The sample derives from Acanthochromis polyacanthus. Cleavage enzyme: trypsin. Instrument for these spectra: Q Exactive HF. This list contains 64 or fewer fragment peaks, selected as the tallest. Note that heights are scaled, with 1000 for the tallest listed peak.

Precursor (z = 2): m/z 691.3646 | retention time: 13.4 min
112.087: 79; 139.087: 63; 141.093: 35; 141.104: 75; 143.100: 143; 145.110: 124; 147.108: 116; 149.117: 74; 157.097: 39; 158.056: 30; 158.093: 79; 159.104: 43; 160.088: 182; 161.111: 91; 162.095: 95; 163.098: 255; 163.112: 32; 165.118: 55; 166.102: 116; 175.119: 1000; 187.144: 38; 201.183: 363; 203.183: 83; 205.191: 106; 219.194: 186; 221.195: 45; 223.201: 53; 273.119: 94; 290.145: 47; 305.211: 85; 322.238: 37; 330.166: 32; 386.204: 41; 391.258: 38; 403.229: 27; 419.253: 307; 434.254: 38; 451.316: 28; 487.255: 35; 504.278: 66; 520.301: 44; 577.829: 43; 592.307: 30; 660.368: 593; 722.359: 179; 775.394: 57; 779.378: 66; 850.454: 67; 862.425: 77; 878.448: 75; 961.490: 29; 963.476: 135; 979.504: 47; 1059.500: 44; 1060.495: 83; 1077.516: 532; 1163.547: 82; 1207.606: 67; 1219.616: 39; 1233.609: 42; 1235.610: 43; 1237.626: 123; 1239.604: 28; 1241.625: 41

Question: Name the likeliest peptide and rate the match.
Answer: [iTRAQ8plex]-NTSDGVTLDR (99%)

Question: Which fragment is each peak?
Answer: 112.087 (Imm-R-NH3), 157.097 (internal-GV), 158.093 (y_1-NH3), 175.119 (y_1), 273.119 (y_2-NH3), 290.145 (y_2), 305.211 (tag ion), 330.166 (internal-TLD), 386.204 (y_3-NH3), 391.258 (a_1), 403.229 (y_3), 419.253 (b_1), 487.255 (y_4-NH3), 504.278 (y_4), 520.301 (b_2), 660.368 (y_6), 722.359 (b_4), 775.394 (y_7), 779.378 (b_5), 850.454 (a_6), 862.425 (y_8), 878.448 (b_6), 961.490 (b_7-H2O), 963.476 (y_9), 979.504 (b_7), 1207.606 (b_9)

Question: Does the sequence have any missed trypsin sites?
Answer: It has none.

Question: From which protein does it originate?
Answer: glutaminase (A0A3Q1G3G0), residues 157 to 166; the same sequence is also encoded elsewhere (other genes: 1).